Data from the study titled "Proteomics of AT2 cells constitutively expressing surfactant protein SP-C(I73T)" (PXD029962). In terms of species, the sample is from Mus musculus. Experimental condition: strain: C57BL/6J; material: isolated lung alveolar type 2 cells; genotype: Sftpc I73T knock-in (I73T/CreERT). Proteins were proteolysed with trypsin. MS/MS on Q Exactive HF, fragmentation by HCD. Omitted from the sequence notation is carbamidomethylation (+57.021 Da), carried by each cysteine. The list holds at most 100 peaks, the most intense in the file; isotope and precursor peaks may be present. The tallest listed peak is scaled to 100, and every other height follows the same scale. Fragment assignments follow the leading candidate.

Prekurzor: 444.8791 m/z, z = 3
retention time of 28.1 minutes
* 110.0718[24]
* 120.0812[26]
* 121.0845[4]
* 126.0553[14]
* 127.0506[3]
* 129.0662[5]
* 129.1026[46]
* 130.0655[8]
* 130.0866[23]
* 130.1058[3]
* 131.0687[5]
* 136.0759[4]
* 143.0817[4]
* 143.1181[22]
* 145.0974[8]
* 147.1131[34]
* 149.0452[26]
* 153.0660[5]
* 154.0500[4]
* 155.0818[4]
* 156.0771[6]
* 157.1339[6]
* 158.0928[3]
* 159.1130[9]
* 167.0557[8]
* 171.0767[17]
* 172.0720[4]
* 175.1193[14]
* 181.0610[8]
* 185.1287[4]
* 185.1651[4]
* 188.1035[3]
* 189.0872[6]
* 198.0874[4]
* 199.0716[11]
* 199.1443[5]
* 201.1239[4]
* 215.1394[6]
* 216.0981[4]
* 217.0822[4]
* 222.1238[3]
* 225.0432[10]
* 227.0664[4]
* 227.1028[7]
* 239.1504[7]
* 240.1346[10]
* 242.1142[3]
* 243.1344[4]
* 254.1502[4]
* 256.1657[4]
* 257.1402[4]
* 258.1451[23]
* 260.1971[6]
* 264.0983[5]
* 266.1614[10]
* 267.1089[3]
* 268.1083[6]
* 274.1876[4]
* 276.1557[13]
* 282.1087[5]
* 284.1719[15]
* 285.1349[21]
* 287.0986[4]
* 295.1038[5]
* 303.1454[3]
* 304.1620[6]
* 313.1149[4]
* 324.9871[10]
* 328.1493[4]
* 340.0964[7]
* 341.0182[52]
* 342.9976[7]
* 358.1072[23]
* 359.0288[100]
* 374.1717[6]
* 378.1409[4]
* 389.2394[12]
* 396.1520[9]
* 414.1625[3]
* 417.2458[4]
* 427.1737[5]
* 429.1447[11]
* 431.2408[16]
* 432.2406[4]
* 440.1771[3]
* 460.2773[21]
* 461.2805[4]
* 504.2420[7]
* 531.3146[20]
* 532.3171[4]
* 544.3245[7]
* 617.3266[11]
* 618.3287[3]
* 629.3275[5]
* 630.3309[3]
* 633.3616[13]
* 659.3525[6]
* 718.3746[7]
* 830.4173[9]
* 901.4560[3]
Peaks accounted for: 147.1131 y(1); 284.1719 y(2); 431.2408 y(3); 544.3245 y(4); 659.3525 y(5); 830.4173 y(7); 901.4560 y(8); 217.0822 b(2); 129.1026 y(1)-H2O; 130.0866 y(1)-NH3; 266.1614 y(2)-H2O; 199.0716 b(2)-H2O; 313.1149 b(3)-H2O; 414.1625 b(4)-H2O; 189.0872 a(2); 110.0718 imm H; 120.0812 imm F; 121.0845 imm F iso1; 130.1058 y(1)-H2O iso1; 432.2406 y(3) iso1
Proposed peptides:
#1 ESNTAGNDIFHK (0.99)
Modified residues: none; Molecular formula: C56H85N17O21; Calculated mass: 1331.6106 Da; Mass error: +3.7 ppm; Bond coverage: 8 of 11; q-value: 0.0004; From protein: Chloride intracellular channel protein 3 (Clic3, Q9D7P7); Position in protein: 101-112; Taxon: Mus musculus; Neutral mass: 1331.615 Da; Order not shown by the fragments: E1-S2, N3-T4, G6-N7